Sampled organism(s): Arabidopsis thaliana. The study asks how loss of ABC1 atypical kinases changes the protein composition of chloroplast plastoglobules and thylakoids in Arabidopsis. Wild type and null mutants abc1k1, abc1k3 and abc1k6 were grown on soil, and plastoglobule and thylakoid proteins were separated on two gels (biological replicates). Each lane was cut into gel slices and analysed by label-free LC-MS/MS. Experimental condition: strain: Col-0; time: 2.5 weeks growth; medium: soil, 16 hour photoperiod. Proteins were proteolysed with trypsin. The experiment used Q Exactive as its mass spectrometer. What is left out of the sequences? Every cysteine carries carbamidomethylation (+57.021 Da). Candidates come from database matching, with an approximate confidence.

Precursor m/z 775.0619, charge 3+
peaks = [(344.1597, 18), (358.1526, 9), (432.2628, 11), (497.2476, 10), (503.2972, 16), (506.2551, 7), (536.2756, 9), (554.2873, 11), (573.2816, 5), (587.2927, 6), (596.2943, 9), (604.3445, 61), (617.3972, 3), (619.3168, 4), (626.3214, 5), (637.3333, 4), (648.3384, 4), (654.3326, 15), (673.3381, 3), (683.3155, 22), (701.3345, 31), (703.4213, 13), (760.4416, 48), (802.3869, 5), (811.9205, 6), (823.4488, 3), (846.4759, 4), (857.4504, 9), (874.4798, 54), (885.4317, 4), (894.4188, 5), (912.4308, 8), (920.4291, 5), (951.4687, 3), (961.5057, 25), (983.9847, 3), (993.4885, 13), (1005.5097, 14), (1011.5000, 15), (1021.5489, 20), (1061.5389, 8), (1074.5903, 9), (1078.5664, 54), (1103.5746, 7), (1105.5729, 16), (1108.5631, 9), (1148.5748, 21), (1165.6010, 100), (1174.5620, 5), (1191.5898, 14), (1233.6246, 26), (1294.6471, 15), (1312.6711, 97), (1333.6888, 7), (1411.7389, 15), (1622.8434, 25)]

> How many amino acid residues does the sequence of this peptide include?
Number of residues: 23.

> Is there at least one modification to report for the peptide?
Yes, the peptide is modified: oxidation on M7.

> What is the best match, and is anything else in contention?
  QTGAPVM[+15.9949]PNVFSGFNGVTASVAR [99%]

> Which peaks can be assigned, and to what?
432.2628  y4+
503.2972  y5+
604.3445  y6+
703.4213  y7+
760.4416  y8+
874.4798  y9+
1021.5489  y10+
1078.5664  y11+
1165.6010  y12+
1312.6711  y13+
1411.7389  y14+
1622.8434  y16+
811.9205  y16++
885.4317  y17++
701.3345  b7+
912.4308  b9+
1011.5000  b10+
857.4504  y9-NH3+
1061.5389  y11-NH3+
1148.5748  y12-NH3+
1294.6471  y13-H2O+
637.3333  b7-CH4SO+
683.3155  b7-H2O+
894.4188  b9-H2O+
993.4885  b10-H2O+
673.3381  a7+
654.3326  internal PVM[+15.9949]PNV

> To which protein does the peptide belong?
Probable carotenoid cleavage dioxygenase 4, chloroplastic (CCD4, O49675), residues 193 to 215 (shared; other genes: 4).

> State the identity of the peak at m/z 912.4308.
m/z 912.4308 is b9+: the first 9 residues (QTGAPVMPN), charge 1+.